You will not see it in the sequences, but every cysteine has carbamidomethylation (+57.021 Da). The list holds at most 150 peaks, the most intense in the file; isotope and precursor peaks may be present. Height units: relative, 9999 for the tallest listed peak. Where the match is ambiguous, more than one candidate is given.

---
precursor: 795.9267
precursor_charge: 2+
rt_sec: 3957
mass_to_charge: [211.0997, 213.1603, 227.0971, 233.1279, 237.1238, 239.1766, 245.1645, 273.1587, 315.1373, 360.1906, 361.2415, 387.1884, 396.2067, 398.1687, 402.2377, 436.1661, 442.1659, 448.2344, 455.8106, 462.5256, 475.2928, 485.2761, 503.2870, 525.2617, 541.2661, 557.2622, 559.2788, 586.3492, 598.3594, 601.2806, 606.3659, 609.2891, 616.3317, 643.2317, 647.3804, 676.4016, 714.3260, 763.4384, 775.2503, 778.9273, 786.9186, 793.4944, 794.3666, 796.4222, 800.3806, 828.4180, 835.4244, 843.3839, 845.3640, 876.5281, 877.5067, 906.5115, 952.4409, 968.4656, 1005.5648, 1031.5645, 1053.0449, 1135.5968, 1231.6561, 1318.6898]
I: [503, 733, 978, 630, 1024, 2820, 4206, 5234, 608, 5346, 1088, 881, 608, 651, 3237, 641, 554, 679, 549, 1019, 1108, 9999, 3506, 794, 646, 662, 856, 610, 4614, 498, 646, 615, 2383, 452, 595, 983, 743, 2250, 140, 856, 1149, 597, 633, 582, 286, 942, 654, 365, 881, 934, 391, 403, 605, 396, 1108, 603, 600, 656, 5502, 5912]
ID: (+26.02)-VFSPEEISAMILTK
Confidence in the match: 85%
Matched intensity: 46%
Bond coverage: 7 of 13
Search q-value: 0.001
Measured neutral mass: 1589.839 Da
Order not fixed by the main ion series: V1-F2, P4-E5, A9-I11, L12-K14
What each peak is:
1318.6898: y(12)+
1231.6561: y(11)+
360.1906: b(3)+
273.1587: b(2)+
245.1645: a(2)+
503.2870: y(9)++
616.3317: y(11)++
763.4384: y(7)+
786.9186: prec-H2O++
1005.5648: y(9)+
361.2415: y(3)+
676.4016: y(6)+
828.4180: b(7)+
876.5281: y(8)+
968.4656: b(9)-H2O+

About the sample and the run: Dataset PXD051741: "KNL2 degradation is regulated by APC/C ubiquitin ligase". Species sampled: Arabidopsis thaliana. Peptides were generated by digestion with trypsin. Instrument used: maXis.